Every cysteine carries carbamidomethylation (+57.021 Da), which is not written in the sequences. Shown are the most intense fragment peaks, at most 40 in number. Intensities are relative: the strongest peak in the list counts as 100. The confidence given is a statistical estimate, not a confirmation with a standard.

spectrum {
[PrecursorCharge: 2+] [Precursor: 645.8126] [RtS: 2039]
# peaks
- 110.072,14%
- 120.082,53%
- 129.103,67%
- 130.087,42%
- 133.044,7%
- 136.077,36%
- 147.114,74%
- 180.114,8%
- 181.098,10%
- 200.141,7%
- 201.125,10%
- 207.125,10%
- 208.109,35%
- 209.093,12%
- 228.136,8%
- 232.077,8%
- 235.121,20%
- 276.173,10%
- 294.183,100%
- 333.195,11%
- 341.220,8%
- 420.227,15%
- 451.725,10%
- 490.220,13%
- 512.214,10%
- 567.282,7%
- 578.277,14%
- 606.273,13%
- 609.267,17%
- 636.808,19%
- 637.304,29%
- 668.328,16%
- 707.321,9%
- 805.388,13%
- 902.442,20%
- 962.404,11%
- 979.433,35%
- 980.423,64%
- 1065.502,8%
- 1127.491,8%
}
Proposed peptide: QPYPHTSADFK
Assignment confidence: very strong, 99%
Mass error: +5.1 ppm | Share of listed intensity explained: 86% | Bond coverage: 7 of 10 | Species: Candida albicans | Observed mass: 1289.611 Da | Residues the ladder does not order: Q1-P2, S7-D9
Labelled peaks: y2+ at 294.183 | y1+ at 147.114 | y1-H2O+ at 129.103 | b9-NH3+ at 980.423 | Imm-F at 120.082 | y1-NH3+ at 130.087 | Imm-Y at 136.077 | b2-H2O+ at 208.109 | b9-H2O+ at 979.433 | parent-NH3++ at 637.304 | int PH at 235.121 | y8+ at 902.442 | parent-H2O++ at 636.808 | int PHTSAD at 609.267 | y6+ at 668.328 | Imm-H at 110.072 | b5-NH3+ at 606.273 | y7+ at 805.388 | b9-H2O++ at 490.220 | b2-NH3+ at 209.093 | y2-H2O+ at 276.173 | int PH-CO at 207.125 | y8++ at 451.725 | b6-NH3+ at 707.321 | y9+ at 1065.502 | b10-NH3+ at 1127.491 | y5+ at 567.282

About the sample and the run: The sample under study is from Candida albicans. Recorded for this sample: material: isolated mitochondria; extract: FASP trypsin digest. Enzyme used for proteolysis: trypsin. Instrument: LTQ Orbitrap Elite, HCD.